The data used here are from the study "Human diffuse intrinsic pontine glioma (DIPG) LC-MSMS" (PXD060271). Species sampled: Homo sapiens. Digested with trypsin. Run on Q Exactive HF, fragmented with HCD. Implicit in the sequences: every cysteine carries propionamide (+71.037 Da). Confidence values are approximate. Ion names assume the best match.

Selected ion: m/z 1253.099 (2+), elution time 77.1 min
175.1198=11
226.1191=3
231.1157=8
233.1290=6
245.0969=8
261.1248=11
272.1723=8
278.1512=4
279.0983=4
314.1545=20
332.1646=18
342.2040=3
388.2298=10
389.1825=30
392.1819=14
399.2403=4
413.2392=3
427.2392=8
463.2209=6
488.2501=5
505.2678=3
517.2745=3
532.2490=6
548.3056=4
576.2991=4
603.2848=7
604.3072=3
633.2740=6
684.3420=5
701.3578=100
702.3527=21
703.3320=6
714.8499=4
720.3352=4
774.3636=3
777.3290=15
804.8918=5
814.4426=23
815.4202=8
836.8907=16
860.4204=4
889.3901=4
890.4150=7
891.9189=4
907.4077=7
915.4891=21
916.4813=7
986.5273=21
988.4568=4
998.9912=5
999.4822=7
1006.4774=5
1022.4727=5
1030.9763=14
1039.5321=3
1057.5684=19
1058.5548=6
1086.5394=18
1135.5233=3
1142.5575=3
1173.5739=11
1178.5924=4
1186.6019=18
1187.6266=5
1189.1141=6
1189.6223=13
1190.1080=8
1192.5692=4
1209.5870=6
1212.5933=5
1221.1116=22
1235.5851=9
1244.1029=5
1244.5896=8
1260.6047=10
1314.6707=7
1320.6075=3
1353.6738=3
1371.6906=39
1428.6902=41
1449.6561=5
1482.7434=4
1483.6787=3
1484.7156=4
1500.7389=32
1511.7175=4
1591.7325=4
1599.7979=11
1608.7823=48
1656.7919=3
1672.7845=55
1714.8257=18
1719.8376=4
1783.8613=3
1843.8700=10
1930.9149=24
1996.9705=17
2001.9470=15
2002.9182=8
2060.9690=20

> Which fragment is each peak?
y1 at 175.1198; b2 at 231.1157; b3-H2O at 314.1545; b3 at 332.1646; int(PYQ) at 389.1825; b4-H2O at 427.2392; y5 at 532.2490; y6 at 603.2848; int(PYQPM[+15.9949]) at 633.2740; y14^2+ at 714.8499; y7 at 777.3290; y16-CH4SO^2+ at 804.8918; b7-H2O at 815.4202; y16^2+ at 836.8907; y8 at 890.4150; y17-H2O^2+ at 891.9189; y19-NH3^2+ at 1022.4727; y19^2+ at 1030.9763; y10 at 1086.5394; y11 at 1173.5739; prec-CH4SO^2+ at 1221.1116; prec-H2O^2+ at 1244.1029; prec-NH3^2+ at 1244.5896; y12 at 1260.6047; y14 at 1428.6902; y16-CH4SO at 1608.7823; y16 at 1672.7845; y19-CH4SO at 1996.9705; y19 at 2060.9690

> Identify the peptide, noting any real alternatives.
1. VMTIPYQPM[+15.9949]PASSPVICAGGQDR: 0.99

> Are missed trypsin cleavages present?
The peptide contains none.

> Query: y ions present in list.
y1, y5, y6, y7, y8, y10, y11, y12, y14, y16 and y19.

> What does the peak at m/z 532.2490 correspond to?
Identity of m/z 532.2490: y5 - the last 5 residues (GGQDR), charge 1+.